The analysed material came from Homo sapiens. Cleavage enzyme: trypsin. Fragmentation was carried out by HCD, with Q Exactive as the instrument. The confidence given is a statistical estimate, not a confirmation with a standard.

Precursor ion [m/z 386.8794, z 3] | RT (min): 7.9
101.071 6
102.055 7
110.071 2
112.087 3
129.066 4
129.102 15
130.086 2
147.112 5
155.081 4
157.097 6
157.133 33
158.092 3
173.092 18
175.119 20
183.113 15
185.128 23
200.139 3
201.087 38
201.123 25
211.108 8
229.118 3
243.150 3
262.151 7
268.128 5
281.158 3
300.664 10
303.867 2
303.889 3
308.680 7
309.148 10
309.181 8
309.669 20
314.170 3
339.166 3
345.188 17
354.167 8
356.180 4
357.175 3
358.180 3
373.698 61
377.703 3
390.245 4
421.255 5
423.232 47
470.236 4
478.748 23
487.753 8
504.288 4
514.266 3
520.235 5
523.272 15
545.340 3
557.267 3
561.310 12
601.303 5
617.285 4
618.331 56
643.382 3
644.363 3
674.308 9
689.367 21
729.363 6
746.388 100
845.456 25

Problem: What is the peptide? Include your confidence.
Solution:
1. IAEVGAGGNKSR (99%)

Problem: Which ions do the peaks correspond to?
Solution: {"internal GA-28": 101.071, "immonium E": 102.055, "immonium R-17": 112.087, "internal GA": 129.066, "internal VG-28": 129.102, "internal VG": 157.097, "a2": 157.133, "y1-17": 158.092, "internal AE-28": 173.092, "y1": 175.119, "b2": 185.128, "internal AE": 201.087, "internal EV-28": 201.123, "internal EV-18": 211.108, "internal EV": 229.118, "y2": 262.151, "y5(2+)": 281.158, "y6-18(2+)": 300.664, "y6(2+)": 309.669, "b3": 314.170, "y7(2+)": 345.188, "internal AEVG": 357.175, "y8(2+)": 373.698, "y3": 390.245, "y9(2+)": 423.232, "y10-18(2+)": 478.748, "y10(2+)": 487.753, "y4": 504.288, "y11-18(2+)": 514.266, "y11(2+)": 523.272, "y5": 561.310, "y6-17": 601.303, "y6": 618.331, "y7": 689.367, "y8-17": 729.363, "y8": 746.388, "y9": 845.456}